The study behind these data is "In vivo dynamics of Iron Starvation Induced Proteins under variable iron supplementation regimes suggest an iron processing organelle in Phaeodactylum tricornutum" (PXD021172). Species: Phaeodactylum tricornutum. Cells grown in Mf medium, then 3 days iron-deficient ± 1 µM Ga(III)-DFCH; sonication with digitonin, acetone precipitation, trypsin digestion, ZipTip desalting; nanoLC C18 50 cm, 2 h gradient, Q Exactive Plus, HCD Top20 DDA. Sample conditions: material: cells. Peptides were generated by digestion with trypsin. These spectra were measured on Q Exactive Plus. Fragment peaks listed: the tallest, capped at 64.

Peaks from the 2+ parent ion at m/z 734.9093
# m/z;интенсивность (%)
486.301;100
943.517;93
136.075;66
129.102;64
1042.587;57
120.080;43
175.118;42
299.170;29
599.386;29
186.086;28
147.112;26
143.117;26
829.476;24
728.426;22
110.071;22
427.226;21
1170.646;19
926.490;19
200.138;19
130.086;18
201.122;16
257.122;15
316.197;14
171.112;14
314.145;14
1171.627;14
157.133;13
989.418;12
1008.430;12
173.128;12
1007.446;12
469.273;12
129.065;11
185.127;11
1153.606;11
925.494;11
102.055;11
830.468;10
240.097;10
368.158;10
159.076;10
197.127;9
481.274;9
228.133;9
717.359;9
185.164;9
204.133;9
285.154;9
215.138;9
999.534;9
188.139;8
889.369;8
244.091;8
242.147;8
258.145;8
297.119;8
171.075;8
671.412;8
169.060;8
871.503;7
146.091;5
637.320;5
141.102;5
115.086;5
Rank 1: LGQQVNTEIPLTR
Certainty: almost certain, 99%
Modified residues: none; Precursor mass error: -0.3 ppm; Share of listed intensity explained: 52%; Bond coverage: 9 of 12; Source protein: Importin N-terminal domain-containing protein (PHATRDRAFT_26387, B7FVE6); Protein positions: 818-830; Taxon: Phaeodactylum tricornutum; Neutral mass: 1467.804 Da
Assignments:
ion	m/z
imm. E	102.06
a2	143.12
b2	171.11
y1	175.12
internal GQ	186.09
internal LT-H2O	197.13
internal QV-CO	200.14
internal LT	215.14
internal QV	228.13
internal QQ	257.12
b3	299.17
internal GQQ	314.15
b4	427.23
y4-NH3	469.27
y4	486.30
y5	599.39
y6	728.43
y7	829.48
y8-NH3	926.49
y8	943.52
y9	1042.59
y10-NH3	1153.61
y10	1170.65